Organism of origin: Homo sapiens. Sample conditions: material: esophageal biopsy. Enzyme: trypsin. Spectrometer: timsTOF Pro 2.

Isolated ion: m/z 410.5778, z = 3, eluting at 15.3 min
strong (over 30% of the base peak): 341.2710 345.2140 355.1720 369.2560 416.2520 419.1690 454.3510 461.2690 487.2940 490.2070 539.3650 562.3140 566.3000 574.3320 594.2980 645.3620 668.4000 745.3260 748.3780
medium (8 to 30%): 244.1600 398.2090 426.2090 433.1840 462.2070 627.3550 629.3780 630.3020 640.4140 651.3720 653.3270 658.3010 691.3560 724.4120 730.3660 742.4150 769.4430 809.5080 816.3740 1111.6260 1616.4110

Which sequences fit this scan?
1. RVLLGETGKEK (near certain, 99%)

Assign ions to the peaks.
461.2690 [y4]; 562.3140 [y5 +T]; 691.3560 [y6 +E]; 748.3780 [y7 +G]; 369.2560 [b3 +RVL]; 539.3650 [b5 +LG]; 668.4000 [b6 +E]; 769.4430 [b7 +T]; 730.3660 [y7-H2O]; 651.3720 [b6-NH3]; 341.2710 [a3]
Likely interfering peptide: RM[+15.9949]DAPASAAAVR, 3+, precursor 411.21. Ions: 419.1690 [b3]; 487.2940 [y5]; 490.2070 [b4]; 645.3620 [y7]; 742.4150 [y8]; 745.3260 [b7]